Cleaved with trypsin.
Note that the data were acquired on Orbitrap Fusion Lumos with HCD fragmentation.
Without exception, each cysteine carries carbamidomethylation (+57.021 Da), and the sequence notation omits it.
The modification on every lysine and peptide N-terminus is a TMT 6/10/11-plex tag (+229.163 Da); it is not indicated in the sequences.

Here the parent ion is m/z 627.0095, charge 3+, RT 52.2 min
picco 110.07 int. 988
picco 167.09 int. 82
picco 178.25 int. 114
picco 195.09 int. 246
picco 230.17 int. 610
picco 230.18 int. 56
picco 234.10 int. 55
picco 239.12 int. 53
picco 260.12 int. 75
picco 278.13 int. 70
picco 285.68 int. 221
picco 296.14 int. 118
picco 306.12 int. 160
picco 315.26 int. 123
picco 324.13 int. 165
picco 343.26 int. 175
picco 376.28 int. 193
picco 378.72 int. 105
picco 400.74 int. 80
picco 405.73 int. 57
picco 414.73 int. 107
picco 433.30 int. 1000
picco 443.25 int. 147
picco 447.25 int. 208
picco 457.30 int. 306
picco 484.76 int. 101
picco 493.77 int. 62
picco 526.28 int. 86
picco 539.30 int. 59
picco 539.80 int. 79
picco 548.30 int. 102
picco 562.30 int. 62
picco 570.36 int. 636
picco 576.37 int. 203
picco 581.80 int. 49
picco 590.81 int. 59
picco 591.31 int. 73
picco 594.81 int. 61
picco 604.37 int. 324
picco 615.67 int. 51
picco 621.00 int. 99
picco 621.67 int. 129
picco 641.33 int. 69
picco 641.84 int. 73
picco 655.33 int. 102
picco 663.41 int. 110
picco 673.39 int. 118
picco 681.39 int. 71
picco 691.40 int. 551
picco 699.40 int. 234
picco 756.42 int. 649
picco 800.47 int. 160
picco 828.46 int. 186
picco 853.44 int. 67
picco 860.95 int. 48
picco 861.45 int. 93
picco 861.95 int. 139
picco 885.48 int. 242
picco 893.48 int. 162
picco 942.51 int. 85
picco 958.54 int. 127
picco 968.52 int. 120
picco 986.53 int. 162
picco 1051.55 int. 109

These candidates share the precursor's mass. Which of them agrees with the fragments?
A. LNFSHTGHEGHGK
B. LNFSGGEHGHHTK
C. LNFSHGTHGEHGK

The answer is C.

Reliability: very high
Peak labels:
110.07	H immonium
167.09	int HG-CO
195.09	int HG
230.17	tag ion
239.12	int TH
278.13	int HGT-H2O
285.68	y3^2
296.14	int HGT
306.12	int HGE-H2O
315.26	a1
324.13	int HGE
343.26	b1
376.28	y1
378.72	y5^2
405.73	b5-H2O^2
414.73	b5^2
433.30	y2
443.25	b6^2
447.25	y6^2
457.30	b2
484.76	b7-H2O^2
493.77	b7^2
526.28	y8^2
562.30	b8^2
570.36	y3
576.37	a3
581.80	b9-H2O^2
590.81	b9^2
591.31	b9^2 iso1
594.81	y9^2
604.37	b3
621.00	p-H2O^3
655.33	b10^2
663.41	a4
673.39	b4-H2O
681.39	y4-H2O
691.40	b4
699.40	y4
756.42	y5
800.47	a5
828.46	b5
885.48	b6
893.48	y6
958.54	a7
968.52	b7-H2O
986.53	b7
1051.55	y8